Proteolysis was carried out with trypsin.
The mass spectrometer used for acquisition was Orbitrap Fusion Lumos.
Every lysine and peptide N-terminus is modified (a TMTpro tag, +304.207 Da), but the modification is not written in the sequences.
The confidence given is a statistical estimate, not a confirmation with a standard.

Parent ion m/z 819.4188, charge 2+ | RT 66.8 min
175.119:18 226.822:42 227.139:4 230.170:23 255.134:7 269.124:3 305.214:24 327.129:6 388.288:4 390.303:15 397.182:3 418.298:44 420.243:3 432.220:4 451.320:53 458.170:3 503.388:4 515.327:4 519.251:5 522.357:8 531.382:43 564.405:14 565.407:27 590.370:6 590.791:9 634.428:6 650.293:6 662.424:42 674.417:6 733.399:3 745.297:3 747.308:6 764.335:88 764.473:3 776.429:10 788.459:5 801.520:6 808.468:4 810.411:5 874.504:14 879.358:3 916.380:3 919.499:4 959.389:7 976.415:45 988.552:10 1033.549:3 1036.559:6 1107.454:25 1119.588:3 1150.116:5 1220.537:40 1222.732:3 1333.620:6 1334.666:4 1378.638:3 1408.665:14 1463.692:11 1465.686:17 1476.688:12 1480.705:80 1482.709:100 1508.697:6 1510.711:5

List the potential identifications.
LLMPDNMSQER
P(correct): 99%

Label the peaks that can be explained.
y1: 175.12
tag ion: 305.21
int PDN: 327.13
a1: 390.30
b1: 418.30
y3: 432.22
int MPDN: 458.17
a2: 503.39
y4: 519.25
b2: 531.38
a3: 634.43
y5: 650.29
b3: 662.42
y6-NH3: 747.31
y6: 764.34
precursor-H2O 2+: 810.41
b5: 874.50
y7: 879.36
y8-NH3: 959.39
y8: 976.42
b6: 988.55
y9: 1107.45
b7: 1119.59
y10: 1220.54
b9: 1334.67

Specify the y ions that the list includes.
y1, y3, y4, y5, y6, y7, y8, y9 and y10.

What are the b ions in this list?
b1, b2, b3, b5, b6, b7 and b9.

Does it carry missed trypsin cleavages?
No, none.